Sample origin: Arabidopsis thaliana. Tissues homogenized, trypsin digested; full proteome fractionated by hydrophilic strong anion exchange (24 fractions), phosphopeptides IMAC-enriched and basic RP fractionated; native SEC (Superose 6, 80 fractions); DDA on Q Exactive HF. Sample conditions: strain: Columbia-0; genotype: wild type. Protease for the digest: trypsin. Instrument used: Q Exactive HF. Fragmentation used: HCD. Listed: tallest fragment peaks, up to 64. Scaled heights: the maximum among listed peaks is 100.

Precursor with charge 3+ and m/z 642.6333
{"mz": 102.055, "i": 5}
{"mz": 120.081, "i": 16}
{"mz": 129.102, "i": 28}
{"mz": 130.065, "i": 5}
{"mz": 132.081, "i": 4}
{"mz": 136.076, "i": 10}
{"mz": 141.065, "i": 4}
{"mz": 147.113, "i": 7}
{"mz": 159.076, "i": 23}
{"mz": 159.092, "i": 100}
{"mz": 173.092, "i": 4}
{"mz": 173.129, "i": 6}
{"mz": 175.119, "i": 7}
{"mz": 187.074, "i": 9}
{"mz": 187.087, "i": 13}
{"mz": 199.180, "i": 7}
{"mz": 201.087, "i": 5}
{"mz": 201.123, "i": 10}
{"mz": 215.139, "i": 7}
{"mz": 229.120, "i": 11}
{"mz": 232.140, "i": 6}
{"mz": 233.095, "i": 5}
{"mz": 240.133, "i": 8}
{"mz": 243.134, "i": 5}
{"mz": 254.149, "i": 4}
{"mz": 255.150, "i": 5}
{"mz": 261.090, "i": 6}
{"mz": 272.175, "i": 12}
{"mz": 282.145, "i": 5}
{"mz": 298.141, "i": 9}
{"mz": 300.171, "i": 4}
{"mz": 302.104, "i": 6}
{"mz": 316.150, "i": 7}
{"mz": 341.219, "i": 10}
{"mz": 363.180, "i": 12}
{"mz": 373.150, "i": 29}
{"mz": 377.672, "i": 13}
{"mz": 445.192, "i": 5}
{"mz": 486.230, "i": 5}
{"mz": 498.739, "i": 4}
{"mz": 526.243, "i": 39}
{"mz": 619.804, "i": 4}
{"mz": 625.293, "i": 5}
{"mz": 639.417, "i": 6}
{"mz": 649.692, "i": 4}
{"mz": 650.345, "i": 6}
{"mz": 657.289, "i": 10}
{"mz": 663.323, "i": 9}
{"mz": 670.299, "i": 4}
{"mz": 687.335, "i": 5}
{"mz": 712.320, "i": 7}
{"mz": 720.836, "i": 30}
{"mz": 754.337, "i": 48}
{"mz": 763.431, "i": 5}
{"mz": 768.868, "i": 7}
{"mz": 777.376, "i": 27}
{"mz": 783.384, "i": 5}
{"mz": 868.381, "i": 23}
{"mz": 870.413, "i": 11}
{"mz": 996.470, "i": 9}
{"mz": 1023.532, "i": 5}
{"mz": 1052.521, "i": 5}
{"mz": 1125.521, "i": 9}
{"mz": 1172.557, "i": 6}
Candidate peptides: {"DAWLDSIEKNPMYMGR": "confident, 99%"}
Formula: C84H128N22O26S2
Monoisotopic mass: 1924.8812 Da
Error: -1.6 ppm
Bonds covered: 14 of 15
Order not shown by the fragments: D1-A2
Ion assignments:
102.055	imm(E)
136.076	imm(Y)
159.076	a2
159.092	imm(W)
173.129	internal-SI-CO
175.119	y1
187.074	b2
201.123	internal-SI
215.139	internal-IE-CO
229.120	internal-LD
232.140	y2
243.134	internal-IE
272.175	internal-WL-CO
298.141	internal-LDS-H2O
300.171	internal-WL
316.150	internal-LDS
363.180	y3
373.150	b3
377.672	y6^2+
445.192	internal-DSIE
486.230	b4
498.739	y8^2+
526.243	y4
619.804	y10^2+
657.289	y5
663.323	y11^2+
712.320	y12-NH3^2+
720.836	y12^2+
754.337	y6
768.868	y13-NH3^2+
777.376	y13^2+
868.381	y7
870.413	y14^2+
996.470	y8
1125.521	y9
1172.557	b10